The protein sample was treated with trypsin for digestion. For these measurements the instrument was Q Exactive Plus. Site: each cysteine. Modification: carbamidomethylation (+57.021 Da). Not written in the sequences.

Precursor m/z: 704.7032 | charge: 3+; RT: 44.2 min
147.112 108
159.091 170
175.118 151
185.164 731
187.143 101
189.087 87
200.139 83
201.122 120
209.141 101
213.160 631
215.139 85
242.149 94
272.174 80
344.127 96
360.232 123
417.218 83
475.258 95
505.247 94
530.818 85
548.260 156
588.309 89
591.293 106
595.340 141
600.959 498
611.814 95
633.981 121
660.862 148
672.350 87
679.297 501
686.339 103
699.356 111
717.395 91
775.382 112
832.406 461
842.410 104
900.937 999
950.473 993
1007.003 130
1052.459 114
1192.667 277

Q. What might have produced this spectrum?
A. VLVHNVRELEMLMMQNR (0.99)

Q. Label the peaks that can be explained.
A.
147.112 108 ?
159.091 170 ?
175.118 151 y1
185.164 731 a2
187.143 101 ?
189.087 87 ?
200.139 83 ?
201.122 120 ?
209.141 101 ?
213.160 631 b2
215.139 85 ?
242.149 94 ?
272.174 80 ?
344.127 96 ?
360.232 123 ?
417.218 83 y3
475.258 95 ?
505.247 94 ?
530.818 85 b9(2+)
548.260 156 y4
588.309 89 ?
591.293 106 ?
595.340 141 b10(2+)
600.959 498 y14(3+)
611.814 95 ?
633.981 121 y15(3+)
660.862 148 b11(2+)
672.350 87 ?
679.297 501 y5
686.339 103 ?
699.356 111 ?
717.395 91 b12(2+)
775.382 112 y12(2+)
832.406 461 y13(2+)
842.410 104 ?
900.937 999 y14(2+)
950.473 993 y15(2+)
1007.003 130 y16(2+)
1052.459 114 y8
1192.667 277 ?